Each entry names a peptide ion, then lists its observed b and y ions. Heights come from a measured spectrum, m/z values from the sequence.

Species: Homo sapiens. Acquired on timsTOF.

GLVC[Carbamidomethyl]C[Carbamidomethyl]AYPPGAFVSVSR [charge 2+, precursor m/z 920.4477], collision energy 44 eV
<peaks>
    mass_to_charge = 270.181 height = 0.44 ann = b3
    mass_to_charge = 448.251 height = 0.71 ann = y4
    mass_to_charge = 590.242 height = 0.30 ann = b5
    mass_to_charge = 661.280 height = 0.40 ann = b6
    mass_to_charge = 694.388 height = 0.59 ann = y6
    mass_to_charge = 822.447 height = 0.29 ann = y8
    mass_to_charge = 824.343 height = 0.59 ann = b7
    mass_to_charge = 919.500 height = 0.47 ann = y9
    mass_to_charge = 921.396 height = 0.19 ann = b8
    mass_to_charge = 1016.552 height = 1.00 ann = y10
    mass_to_charge = 1179.616 height = 0.47 ann = y11
    mass_to_charge = 1250.653 height = 0.16 ann = y12
    mass_to_charge = 1410.683 height = 0.30 ann = y13
</peaks>

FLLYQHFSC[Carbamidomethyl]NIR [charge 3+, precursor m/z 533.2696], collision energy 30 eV
<peaks>
    mass_to_charge = 537.307 height = 0.27 ann = b4
    mass_to_charge = 562.277 height = 0.38 ann = y4
    mass_to_charge = 649.309 height = 0.64 ann = y5
    mass_to_charge = 669.325 height = 1.00 ann = y10(2+)
    mass_to_charge = 725.867 height = 0.53 ann = y11(2+)
    mass_to_charge = 796.377 height = 0.38 ann = y6
    mass_to_charge = 933.436 height = 0.63 ann = y7
    mass_to_charge = 1061.495 height = 0.45 ann = y8
</peaks>

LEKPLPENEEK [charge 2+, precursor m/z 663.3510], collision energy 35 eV
<peaks>
    mass_to_charge = 243.134 height = 0.47 ann = b2
    mass_to_charge = 405.198 height = 0.30 ann = y3
    mass_to_charge = 519.241 height = 0.26 ann = y4
    mass_to_charge = 581.366 height = 0.19 ann = b5
    mass_to_charge = 648.284 height = 0.25 ann = y5
    mass_to_charge = 745.336 height = 0.40 ann = y6
    mass_to_charge = 807.461 height = 0.41 ann = b7
    mass_to_charge = 858.420 height = 0.18 ann = y7
    mass_to_charge = 955.473 height = 1.00 ann = y8
    mass_to_charge = 1083.568 height = 0.20 ann = y9
    mass_to_charge = 1179.589 height = 0.26 ann = b10
</peaks>

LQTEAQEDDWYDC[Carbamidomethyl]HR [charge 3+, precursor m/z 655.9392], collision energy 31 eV
<peaks>
    mass_to_charge = 242.150 height = 0.32 ann = b2
    mass_to_charge = 375.653 height = 0.92 ann = y5(2+)
    mass_to_charge = 468.693 height = 0.52 ann = y6(2+)
    mass_to_charge = 472.209 height = 0.52 ann = y3
    mass_to_charge = 472.240 height = 0.48 ann = b4
    mass_to_charge = 526.206 height = 0.63 ann = y7(2+)
    mass_to_charge = 583.720 height = 0.67 ann = y8(2+)
    mass_to_charge = 587.235 height = 0.71 ann = y4
    mass_to_charge = 648.241 height = 0.48 ann = y9(2+)
    mass_to_charge = 712.270 height = 0.43 ann = y10(2+)
    mass_to_charge = 747.789 height = 0.27 ann = y11(2+)
    mass_to_charge = 750.299 height = 0.73 ann = y5
    mass_to_charge = 800.378 height = 0.39 ann = b7
    mass_to_charge = 812.310 height = 0.88 ann = y12(2+)
    mass_to_charge = 862.834 height = 0.42 ann = y13(2+)
    mass_to_charge = 926.863 height = 1.00 ann = y14(2+)
    mass_to_charge = 936.378 height = 0.55 ann = y6
    mass_to_charge = 1030.432 height = 0.26 ann = b9
    mass_to_charge = 1051.405 height = 0.61 ann = y7
    mass_to_charge = 1166.432 height = 0.41 ann = y8
    mass_to_charge = 1295.475 height = 0.28 ann = y9
    mass_to_charge = 1494.570 height = 0.18 ann = y11
    mass_to_charge = 1494.602 height = 0.44 ann = b12
</peaks>

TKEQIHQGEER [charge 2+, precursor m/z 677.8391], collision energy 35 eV
<peaks>
    mass_to_charge = 359.193 height = 0.48 ann = b3
    mass_to_charge = 487.251 height = 0.62 ann = b4
    mass_to_charge = 490.226 height = 0.54 ann = y4
    mass_to_charge = 618.284 height = 1.00 ann = y5
    mass_to_charge = 737.394 height = 0.45 ann = b6
    mass_to_charge = 755.343 height = 0.47 ann = y6
    mass_to_charge = 868.427 height = 0.58 ann = y7
    mass_to_charge = 996.486 height = 0.26 ann = y8
    mass_to_charge = 1125.528 height = 0.13 ann = y9
</peaks>

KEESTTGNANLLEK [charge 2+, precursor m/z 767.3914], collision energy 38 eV
<peaks>
    mass_to_charge = 258.145 height = 0.39 ann = b2
    mass_to_charge = 387.187 height = 0.40 ann = b3
    mass_to_charge = 389.239 height = 0.53 ann = y3
    mass_to_charge = 502.324 height = 0.62 ann = y4
    mass_to_charge = 575.267 height = 1.00 ann = b5
    mass_to_charge = 616.366 height = 0.52 ann = y5
    mass_to_charge = 676.315 height = 0.23 ann = b6
    mass_to_charge = 687.404 height = 0.68 ann = y6
    mass_to_charge = 733.336 height = 0.72 ann = b7
    mass_to_charge = 801.446 height = 0.18 ann = y7
    mass_to_charge = 847.379 height = 0.39 ann = b8
    mass_to_charge = 858.468 height = 0.39 ann = y8
    mass_to_charge = 959.516 height = 0.43 ann = y9
    mass_to_charge = 1032.459 height = 0.33 ann = b10
    mass_to_charge = 1060.563 height = 0.34 ann = y10
    mass_to_charge = 1145.543 height = 0.56 ann = b11
    mass_to_charge = 1147.595 height = 0.10 ann = y11
    mass_to_charge = 1405.681 height = 0.07 ann = y13
</peaks>

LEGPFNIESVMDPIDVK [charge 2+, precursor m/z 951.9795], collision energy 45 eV
<peaks>
    mass_to_charge = 243.134 height = 0.66 ann = b2
    mass_to_charge = 246.181 height = 0.55 ann = y2
    mass_to_charge = 361.208 height = 0.56 ann = y3
    mass_to_charge = 544.277 height = 0.65 ann = b5
    mass_to_charge = 571.345 height = 1.00 ann = y5
    mass_to_charge = 658.320 height = 0.44 ann = b6
    mass_to_charge = 686.372 height = 0.91 ann = y6
    mass_to_charge = 771.404 height = 0.42 ann = b7
    mass_to_charge = 817.412 height = 0.09 ann = y7
    mass_to_charge = 900.446 height = 0.32 ann = b8
    mass_to_charge = 916.481 height = 0.79 ann = y8
    mass_to_charge = 987.478 height = 0.42 ann = b9
    mass_to_charge = 1003.513 height = 0.80 ann = y9
    mass_to_charge = 1086.547 height = 0.23 ann = b10
    mass_to_charge = 1132.555 height = 0.89 ann = y10
    mass_to_charge = 1245.640 height = 0.32 ann = y11
    mass_to_charge = 1332.614 height = 0.07 ann = b12
</peaks>

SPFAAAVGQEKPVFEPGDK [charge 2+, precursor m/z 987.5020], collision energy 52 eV
<peaks>
    mass_to_charge = 403.198 height = 0.20 ann = b4
    mass_to_charge = 416.214 height = 0.59 ann = y4
    mass_to_charge = 474.235 height = 1.00 ann = b5
    mass_to_charge = 545.257 height = 0.33 ann = y5
    mass_to_charge = 545.272 height = 0.58 ann = b6
    mass_to_charge = 644.340 height = 0.56 ann = b7
    mass_to_charge = 692.325 height = 0.47 ann = y6
    mass_to_charge = 701.362 height = 0.41 ann = b8
    mass_to_charge = 829.420 height = 0.37 ann = b9
    mass_to_charge = 888.446 height = 0.33 ann = y8
    mass_to_charge = 1016.541 height = 0.23 ann = y9
    mass_to_charge = 1086.558 height = 0.07 ann = b11
    mass_to_charge = 1330.664 height = 0.16 ann = y12
    mass_to_charge = 1500.769 height = 0.15 ann = y14
</peaks>

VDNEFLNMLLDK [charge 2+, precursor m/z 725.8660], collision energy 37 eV
<peaks>
    mass_to_charge = 262.140 height = 0.59 ann = y2
    mass_to_charge = 329.146 height = 0.66 ann = b3
    mass_to_charge = 375.224 height = 1.00 ann = y3
    mass_to_charge = 458.188 height = 0.34 ann = b4
    mass_to_charge = 488.308 height = 0.65 ann = y4
    mass_to_charge = 605.257 height = 0.54 ann = b5
    mass_to_charge = 619.348 height = 0.72 ann = y5
    mass_to_charge = 733.391 height = 0.57 ann = y6
    mass_to_charge = 832.384 height = 0.28 ann = b7
    mass_to_charge = 846.475 height = 0.60 ann = y7
    mass_to_charge = 993.544 height = 0.51 ann = y8
    mass_to_charge = 1076.508 height = 0.26 ann = b9
    mass_to_charge = 1122.586 height = 0.37 ann = y9
    mass_to_charge = 1236.629 height = 0.57 ann = y10
    mass_to_charge = 1351.656 height = 0.27 ann = y11
</peaks>

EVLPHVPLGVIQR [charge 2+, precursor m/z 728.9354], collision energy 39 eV
<peaks>
    mass_to_charge = 342.202 height = 0.33 ann = b3
    mass_to_charge = 515.330 height = 0.33 ann = y4
    mass_to_charge = 572.352 height = 0.40 ann = y5
    mass_to_charge = 576.314 height = 0.96 ann = b5
    mass_to_charge = 675.382 height = 0.45 ann = b6
    mass_to_charge = 685.436 height = 0.13 ann = y6
    mass_to_charge = 782.488 height = 1.00 ann = y7
    mass_to_charge = 881.557 height = 0.42 ann = y8
    mass_to_charge = 1018.616 height = 0.05 ann = y9
    mass_to_charge = 1041.609 height = 0.23 ann = b10
    mass_to_charge = 1115.668 height = 0.48 ann = y10
    mass_to_charge = 1282.752 height = 0.24 ann = b12
</peaks>

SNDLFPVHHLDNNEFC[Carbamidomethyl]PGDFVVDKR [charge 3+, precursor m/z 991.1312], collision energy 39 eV
<peaks>
    mass_to_charge = 317.109 height = 0.44 ann = b3
    mass_to_charge = 468.251 height = 0.18 ann = y8(2+)
    mass_to_charge = 516.777 height = 0.33 ann = y9(2+)
    mass_to_charge = 577.262 height = 0.41 ann = b5
    mass_to_charge = 763.446 height = 0.05 ann = y6
    mass_to_charge = 773.383 height = 0.33 ann = b7
    mass_to_charge = 1032.547 height = 0.33 ann = y9
    mass_to_charge = 1160.585 height = 0.64 ann = b10
    mass_to_charge = 1198.066 height = 1.00 ann = y20(2+)
    mass_to_charge = 1275.612 height = 0.11 ann = b11
</peaks>

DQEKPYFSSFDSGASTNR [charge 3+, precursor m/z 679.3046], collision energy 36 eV
<peaks>
    mass_to_charge = 244.093 height = 0.53 ann = b2
    mass_to_charge = 373.135 height = 0.23 ann = b3
    mass_to_charge = 381.177 height = 0.47 ann = b6(2+)
    mass_to_charge = 390.210 height = 0.14 ann = y3
    mass_to_charge = 454.711 height = 0.47 ann = b7(2+)
    mass_to_charge = 477.242 height = 0.40 ann = y4
    mass_to_charge = 548.279 height = 1.00 ann = y5
    mass_to_charge = 598.283 height = 0.74 ann = b5
    mass_to_charge = 605.300 height = 0.64 ann = y6
    mass_to_charge = 615.277 height = 0.31 ann = b10(2+)
    mass_to_charge = 692.332 height = 0.64 ann = y7
    mass_to_charge = 761.346 height = 0.67 ann = b6
    mass_to_charge = 768.342 height = 0.27 ann = y14(2+)
    mass_to_charge = 807.359 height = 0.51 ann = y8
    mass_to_charge = 832.389 height = 0.25 ann = y15(2+)
    mass_to_charge = 908.415 height = 0.49 ann = b7
    mass_to_charge = 954.428 height = 0.26 ann = y9
    mass_to_charge = 995.447 height = 0.67 ann = b8
    mass_to_charge = 1041.460 height = 0.23 ann = y10
    mass_to_charge = 1082.479 height = 0.47 ann = b9
    mass_to_charge = 1229.547 height = 0.43 ann = b10
    mass_to_charge = 1344.574 height = 0.12 ann = b11
</peaks>

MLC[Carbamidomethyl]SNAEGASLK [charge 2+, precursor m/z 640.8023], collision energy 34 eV
<peaks>
    mass_to_charge = 347.229 height = 0.92 ann = y3
    mass_to_charge = 405.162 height = 0.26 ann = b3
    mass_to_charge = 604.330 height = 0.86 ann = y6
    mass_to_charge = 675.367 height = 0.83 ann = y7
    mass_to_charge = 789.410 height = 1.00 ann = y8
    mass_to_charge = 876.442 height = 0.20 ann = y9
    mass_to_charge = 1036.473 height = 0.25 ann = y10
</peaks>